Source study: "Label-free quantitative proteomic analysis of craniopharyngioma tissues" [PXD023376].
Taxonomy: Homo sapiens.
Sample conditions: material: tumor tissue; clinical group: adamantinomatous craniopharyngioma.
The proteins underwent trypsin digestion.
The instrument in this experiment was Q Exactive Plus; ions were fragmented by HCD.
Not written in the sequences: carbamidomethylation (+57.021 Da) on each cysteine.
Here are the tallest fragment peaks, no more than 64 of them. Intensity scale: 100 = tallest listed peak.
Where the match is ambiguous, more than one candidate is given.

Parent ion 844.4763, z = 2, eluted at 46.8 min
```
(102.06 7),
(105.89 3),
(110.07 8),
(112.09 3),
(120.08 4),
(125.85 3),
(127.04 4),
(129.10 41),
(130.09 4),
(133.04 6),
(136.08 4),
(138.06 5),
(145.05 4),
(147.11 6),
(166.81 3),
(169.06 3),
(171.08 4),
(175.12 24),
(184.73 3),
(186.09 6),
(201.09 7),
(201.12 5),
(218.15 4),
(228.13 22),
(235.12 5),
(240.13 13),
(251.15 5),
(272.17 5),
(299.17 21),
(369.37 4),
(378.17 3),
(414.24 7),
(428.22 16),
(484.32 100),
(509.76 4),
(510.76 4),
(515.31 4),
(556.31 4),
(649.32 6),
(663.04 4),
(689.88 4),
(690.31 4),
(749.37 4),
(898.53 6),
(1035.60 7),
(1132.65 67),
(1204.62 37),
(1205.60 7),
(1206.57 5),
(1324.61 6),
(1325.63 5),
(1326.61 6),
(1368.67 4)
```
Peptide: LNAEKPHSIVDPLVR
Confidence in the match: 99%
Also possible: none in contention
Elemental formula: C75H126N22O22
Error: -2.2 ppm
Share of listed intensity explained: 62%
Bond coverage: 8 of 14
Source protein: 1-phosphatidylinositol 4,5-bisphosphate phosphodiesterase delta-3 (PLCD3, Q8N3E9)
Position in protein: 675-689
Stretches of unproven order: L1-N2, S8-D11, P12-V14
Fragment annotation:
m/z 175.12: y(1)
m/z 484.32: y(4)
m/z 898.53: y(8)
m/z 1035.60: y(9)
m/z 1132.65: y(10)
m/z 228.13: b(2)
m/z 299.17: b(3)
m/z 428.22: b(4)
m/z 556.31: b(5)
m/z 1204.62: b(11)
m/z 186.09: internal NA
m/z 201.09: internal AE
m/z 201.12: internal SI
m/z 102.06: Imm-E
m/z 110.07: Imm-H
m/z 112.09: Imm-R-NH3